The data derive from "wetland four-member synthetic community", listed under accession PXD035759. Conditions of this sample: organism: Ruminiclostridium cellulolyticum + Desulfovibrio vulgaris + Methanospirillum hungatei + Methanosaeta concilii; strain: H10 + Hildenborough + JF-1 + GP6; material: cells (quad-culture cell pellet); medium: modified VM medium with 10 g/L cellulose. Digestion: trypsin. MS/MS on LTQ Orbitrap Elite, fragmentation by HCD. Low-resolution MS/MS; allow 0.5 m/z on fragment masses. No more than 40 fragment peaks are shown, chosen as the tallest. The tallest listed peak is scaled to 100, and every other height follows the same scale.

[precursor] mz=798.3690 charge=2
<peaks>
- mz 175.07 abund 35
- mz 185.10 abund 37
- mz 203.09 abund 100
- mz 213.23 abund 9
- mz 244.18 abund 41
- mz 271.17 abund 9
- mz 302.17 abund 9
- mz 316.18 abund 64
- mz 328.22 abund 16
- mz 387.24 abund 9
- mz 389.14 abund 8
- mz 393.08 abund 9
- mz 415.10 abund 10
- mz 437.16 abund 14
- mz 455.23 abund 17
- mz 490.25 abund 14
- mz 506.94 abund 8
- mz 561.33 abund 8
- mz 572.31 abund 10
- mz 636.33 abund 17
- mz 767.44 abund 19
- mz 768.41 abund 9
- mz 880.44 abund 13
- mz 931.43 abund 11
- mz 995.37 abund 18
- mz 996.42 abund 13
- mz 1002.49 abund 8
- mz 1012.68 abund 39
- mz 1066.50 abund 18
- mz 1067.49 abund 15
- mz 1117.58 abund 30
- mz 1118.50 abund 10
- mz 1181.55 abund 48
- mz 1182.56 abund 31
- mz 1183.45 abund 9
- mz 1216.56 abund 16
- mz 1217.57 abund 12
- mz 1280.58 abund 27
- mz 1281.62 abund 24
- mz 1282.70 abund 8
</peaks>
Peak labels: 244.18 is y2; 636.33 is y5; 767.44 is y6; 880.44 is y7; 995.37 is y8; 1066.50 is y9; 1181.55 is y10; 1280.58 is y11; 203.09 is b2; 316.18 is b3; 185.10 is b2-H2O; 175.07 is a2; 387.24 is a4; 768.41 is y6 iso1; 996.42 is y8 iso1; 1067.49 is y9 iso1; 1182.56 is y10 iso1; 1281.62 is y11 iso1
Likeliest peptide: MAIVDADLMMNM[+15.9949]PK
Certainty: uncertain
Other contenders: MAIVDADLMM[+15.9949]NMPK (uncertain)
From protein: Aldehyde-alcohol dehydrogenase (Ccel_3198, B8I0G2)
Organism: Ruminiclostridium cellulolyticum